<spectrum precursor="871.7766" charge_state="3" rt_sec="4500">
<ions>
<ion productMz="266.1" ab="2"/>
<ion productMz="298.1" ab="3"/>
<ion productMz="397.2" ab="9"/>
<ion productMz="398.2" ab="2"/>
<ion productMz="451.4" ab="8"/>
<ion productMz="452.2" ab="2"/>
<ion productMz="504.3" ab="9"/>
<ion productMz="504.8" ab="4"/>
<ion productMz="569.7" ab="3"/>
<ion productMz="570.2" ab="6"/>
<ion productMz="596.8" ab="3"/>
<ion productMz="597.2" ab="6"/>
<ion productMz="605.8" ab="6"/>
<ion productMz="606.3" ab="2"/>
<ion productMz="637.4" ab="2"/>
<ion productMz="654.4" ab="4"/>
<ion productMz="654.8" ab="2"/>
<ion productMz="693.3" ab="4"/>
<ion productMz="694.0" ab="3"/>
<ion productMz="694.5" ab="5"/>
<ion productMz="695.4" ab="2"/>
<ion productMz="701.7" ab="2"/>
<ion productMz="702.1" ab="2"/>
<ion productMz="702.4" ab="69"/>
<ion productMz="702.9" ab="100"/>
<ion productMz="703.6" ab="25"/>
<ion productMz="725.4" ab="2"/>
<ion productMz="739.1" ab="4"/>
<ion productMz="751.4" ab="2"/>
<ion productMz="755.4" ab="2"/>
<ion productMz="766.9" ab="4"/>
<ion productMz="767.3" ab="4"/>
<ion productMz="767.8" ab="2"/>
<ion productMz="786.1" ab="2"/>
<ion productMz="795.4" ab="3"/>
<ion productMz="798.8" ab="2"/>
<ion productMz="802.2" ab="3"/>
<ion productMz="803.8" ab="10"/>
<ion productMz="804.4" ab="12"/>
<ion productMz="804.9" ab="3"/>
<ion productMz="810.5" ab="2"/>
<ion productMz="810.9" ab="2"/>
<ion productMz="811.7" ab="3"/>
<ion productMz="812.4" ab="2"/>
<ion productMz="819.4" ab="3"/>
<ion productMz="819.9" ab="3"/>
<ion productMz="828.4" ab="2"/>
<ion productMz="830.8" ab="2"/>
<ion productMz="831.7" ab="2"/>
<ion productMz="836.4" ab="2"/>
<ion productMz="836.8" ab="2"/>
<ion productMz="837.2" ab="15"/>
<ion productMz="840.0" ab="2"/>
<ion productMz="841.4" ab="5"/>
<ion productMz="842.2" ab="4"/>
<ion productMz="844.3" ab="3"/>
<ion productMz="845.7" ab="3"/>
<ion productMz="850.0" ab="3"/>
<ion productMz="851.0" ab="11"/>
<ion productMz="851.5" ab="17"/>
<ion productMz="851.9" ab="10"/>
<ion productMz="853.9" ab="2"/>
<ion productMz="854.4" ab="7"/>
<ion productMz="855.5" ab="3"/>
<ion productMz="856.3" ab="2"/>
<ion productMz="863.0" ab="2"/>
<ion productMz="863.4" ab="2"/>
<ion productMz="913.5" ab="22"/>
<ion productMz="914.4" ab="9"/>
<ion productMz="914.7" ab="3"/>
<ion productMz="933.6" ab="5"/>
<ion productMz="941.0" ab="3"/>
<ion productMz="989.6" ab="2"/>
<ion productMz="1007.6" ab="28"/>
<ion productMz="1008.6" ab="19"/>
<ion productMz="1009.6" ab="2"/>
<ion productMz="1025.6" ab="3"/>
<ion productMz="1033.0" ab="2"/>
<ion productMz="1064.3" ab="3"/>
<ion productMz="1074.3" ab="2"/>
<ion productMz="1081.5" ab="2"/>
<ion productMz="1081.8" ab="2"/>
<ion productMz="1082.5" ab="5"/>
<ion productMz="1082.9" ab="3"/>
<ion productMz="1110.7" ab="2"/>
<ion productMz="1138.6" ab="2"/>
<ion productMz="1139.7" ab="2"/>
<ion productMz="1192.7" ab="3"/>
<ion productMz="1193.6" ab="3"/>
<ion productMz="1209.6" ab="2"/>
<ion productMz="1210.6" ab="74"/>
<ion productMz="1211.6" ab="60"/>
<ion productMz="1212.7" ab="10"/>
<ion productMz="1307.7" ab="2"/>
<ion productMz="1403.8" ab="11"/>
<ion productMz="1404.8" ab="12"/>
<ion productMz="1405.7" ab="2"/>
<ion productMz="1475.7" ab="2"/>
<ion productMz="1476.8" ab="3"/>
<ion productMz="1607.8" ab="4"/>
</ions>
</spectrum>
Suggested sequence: [TMTpro]-YGETGTPAEPPAMPTDGWK[TMTpro]
Assignment confidence: near certain, 99%
Formula: C105[13C]14H179N23[15N]4O36S | Calculated monoisotopic mass: 2612.3078 Da | Mass error: +0.1 ppm | Backbone bonds with an ion: 11 of 18 | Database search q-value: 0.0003 | Protein match: VCBS repeat-containing protein (KY5_8032c, A0A291QMH7) | Position in protein: 223-241 | Measured neutral mass: 2612.308 Da
Annotated peaks: [(1210.6, "b9"), (702.4, "y10 2+"), (1211.6, "b9 13C"), (1007.6, "y6"), (913.5, "b6"), (1008.6, "y6 13C"), (1404.8, "b11"), (851.0, "y13 2+"), (1403.8, "y10"), (803.8, "b13 2+"), (504.3, "y6 2+"), (914.4, "b6 13C"), (451.4, "y1"), (694.5, "y3"), (766.9, "y11 2+"), (1405.7, "b11 13C"), (989.6, "y6-H2O"), (452.2, "y1 13C"), (1307.7, "b10"), (637.4, "y2"), (755.4, "b4"), (1475.7, "b12"), (695.4, "y3 13C")]

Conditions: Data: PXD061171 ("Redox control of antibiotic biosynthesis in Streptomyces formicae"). In terms of species, the sample is from Streptomyces formicae. Conditions of this sample: material: whole-cell biomass; medium: SFM agar; time: 5 days growth. The protein sample was treated with trypsin for digestion. The measurements used Orbitrap Eclipse as the mass spectrometer and CID for fragmentation. Expect fragment mass errors of up to 0.5 m/z.